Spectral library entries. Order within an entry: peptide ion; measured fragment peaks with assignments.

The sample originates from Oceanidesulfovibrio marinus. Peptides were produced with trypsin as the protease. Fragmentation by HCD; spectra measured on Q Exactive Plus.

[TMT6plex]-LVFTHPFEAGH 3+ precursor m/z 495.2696
102.055;5 immonium E
110.072;100 immonium H
120.081;14 immonium F
156.077;35 y1
213.098;14 y2
217.133;11 internal-PF-28
221.091;3
230.170;10 whole tag
245.128;7 internal-PF
284.135;11 y3
315.259;2 a1
329.152;19 y6(2+)
343.254;7 b1
349.717;4
372.244;6
374.170;7 internal-PFE
376.275;16
395.167;6 y4-18
400.254;5
413.178;7 y4
414.252;9 b5(2+)
442.322;13 b2
445.207;3 internal-PFEA
485.329;4
489.359;3
522.317;3
560.245;9 y5
589.390;17 b3
598.358;5
599.361;7
600.833;5 b8(2+)
614.370;3
646.409;5
657.299;17 y6
662.444;3 a4
672.429;9 b4-18
690.438;29 b4
698.430;2
799.503;4 a5
827.498;6 b5
Posterior probability: 0.99

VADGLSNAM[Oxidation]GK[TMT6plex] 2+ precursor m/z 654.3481
136.075;18
171.113;19 b2
175.119;37
178.053;21
210.025;43
226.020;15
230.170;48 whole tag
248.180;100
286.138;24 b3
329.181;14
343.160;17 b4
357.176;15 internal-ADGL
359.029;16
360.028;22
361.026;31
376.275;50 y1
416.769;18
428.250;23
433.297;62 y2
505.317;28
516.334;26 y3-64
575.328;14
580.332;41 y3
587.371;19 y4-64
611.328;21
618.400;17
621.850;22
622.847;37
625.851;15
634.960;50
648.677;22
651.369;24 y4
701.415;18 y5-64
747.446;16
765.414;24 y5
788.447;31 y6-64
852.446;39 y6
857.430;15
901.961;15
902.458;20
Posterior probability: 0.99

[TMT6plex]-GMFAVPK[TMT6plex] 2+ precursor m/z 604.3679
110.071;8
120.081;35 immonium F
136.076;16
175.119;7
200.103;9
220.537;7
230.170;57 whole tag
248.181;7
277.117;7
278.113;7
287.191;11 b1
336.217;18
343.208;8
376.275;26 y1
390.236;8 a2
400.246;7
414.789;7
418.231;17 b2
472.301;100
473.328;94 y2
490.249;9
491.255;26
521.835;17
530.842;10
565.299;13 b3
572.396;11 y3
576.344;10
587.329;15
595.865;7
600.390;14
636.337;37 b4
643.433;9 y4
671.429;10
674.361;8
707.410;9 a5
735.405;48 b5
790.503;8 y5
927.546;13
1049.605;19
1050.610;24
Posterior probability: 0.99

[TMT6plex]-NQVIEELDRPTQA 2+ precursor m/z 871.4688
175.119;24
230.170;100 whole tag
248.180;32
301.206;36
317.202;22
344.212;40 b1
376.275;40
416.214;26 y4
430.285;18
464.270;26
472.271;50 b2
487.307;17
505.317;30
521.291;28
571.338;50 b3
572.312;85 y5
634.375;45
663.864;42 b9(2+)
684.425;29 b4
691.398;16
729.432;15
800.423;20 y7
813.464;24 b5
826.945;20 b12(2+)
835.948;42
849.456;21
850.436;15
862.460;23 precursor-18(2+)
862.957;74 precursor-17(2+)
929.469;19 y8
942.508;24 b6
1058.505;18 y9
1170.620;37 b8
1171.606;50 y10
1237.610;14
1270.667;19 y11
1512.763;14
1584.790;17
1585.801;33
1587.808;41
Posterior probability: 0.99

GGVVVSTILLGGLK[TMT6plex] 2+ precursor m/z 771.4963
101.071;9
110.071;8
120.081;13
175.119;21
176.159;8
197.128;10
198.087;9
214.118;10 b3
230.170;100 whole tag
245.077;15
248.181;13
273.119;9
299.087;14
301.243;34
313.186;16 b4
329.238;71
376.275;93 y1
388.255;12
416.249;38
489.359;86 y2
516.297;9
546.381;16 y3
602.444;28
603.402;48 y4
604.393;11
606.874;12
629.383;10
650.358;16
672.412;24
686.402;13
715.529;16
716.482;16 y5
799.487;7
829.569;21 y6
914.514;27
1125.626;37
1130.733;8 y9
1170.491;9
1212.740;32
1269.559;9
Posterior probability: 0.99